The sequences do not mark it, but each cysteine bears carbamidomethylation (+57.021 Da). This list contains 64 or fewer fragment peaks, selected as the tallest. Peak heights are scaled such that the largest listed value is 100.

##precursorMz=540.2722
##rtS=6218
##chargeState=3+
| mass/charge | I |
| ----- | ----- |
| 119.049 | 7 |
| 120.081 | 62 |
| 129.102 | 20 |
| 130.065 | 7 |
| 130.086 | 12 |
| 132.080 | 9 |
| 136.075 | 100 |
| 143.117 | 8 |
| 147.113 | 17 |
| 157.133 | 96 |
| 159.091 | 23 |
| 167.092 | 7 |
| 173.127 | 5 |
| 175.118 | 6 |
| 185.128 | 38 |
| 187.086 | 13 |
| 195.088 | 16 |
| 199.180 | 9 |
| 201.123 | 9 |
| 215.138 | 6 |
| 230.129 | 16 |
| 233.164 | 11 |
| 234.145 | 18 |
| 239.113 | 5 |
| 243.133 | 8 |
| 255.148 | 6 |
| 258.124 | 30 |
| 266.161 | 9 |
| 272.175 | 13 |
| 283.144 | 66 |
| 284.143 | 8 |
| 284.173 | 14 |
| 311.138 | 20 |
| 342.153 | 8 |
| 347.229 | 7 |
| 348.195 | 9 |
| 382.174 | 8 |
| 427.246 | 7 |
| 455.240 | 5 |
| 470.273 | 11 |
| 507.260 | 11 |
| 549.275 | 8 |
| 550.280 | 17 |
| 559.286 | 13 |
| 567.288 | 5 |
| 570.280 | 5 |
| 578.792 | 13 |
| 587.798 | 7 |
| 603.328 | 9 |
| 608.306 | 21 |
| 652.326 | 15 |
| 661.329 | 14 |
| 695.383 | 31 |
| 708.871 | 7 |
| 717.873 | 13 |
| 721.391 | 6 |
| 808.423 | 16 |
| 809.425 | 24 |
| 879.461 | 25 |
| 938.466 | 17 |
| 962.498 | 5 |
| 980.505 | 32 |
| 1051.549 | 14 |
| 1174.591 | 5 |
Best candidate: YFAWLENPQSVHK
Conf.: near certain, 99%
Modified residues: none
Formula: C77H107N19O20
Bonds covered: 9 of 12
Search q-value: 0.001
From protein: 2-oxoglutarate dehydrogenase-like, mitochondrial (Ogdhl, E9Q7L0)
Position in protein: 56-68
Species: Mus musculus
Cleavage: one end was not made by the enzyme
Order not shown by the fragments: Y1-F2, P8-Q9, S10-V11
Fragment assignments: 120.081 = imm. F | 129.102 = y(1)-H2O | 130.086 = y(1)-NH3 | 136.075 = imm. Y | 147.113 = y(1) | 159.091 = imm. W | 266.161 = y(2)-H2O | 283.144 = a(2) | 284.173 = y(2) | 311.138 = b(2) | 348.195 = y(6) 2+ | 382.174 = b(3) | 470.273 = y(4) | 549.275 = int. PQSVH | 695.383 = y(6) | 809.425 = y(7) | 938.466 = y(8) | 1051.549 = y(9)

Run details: The sample is from Mus musculus. Conditions of this sample: genotype: wild type. Protein digestion was performed with trypsin. MS/MS on Q Exactive Plus, fragmentation by HCD.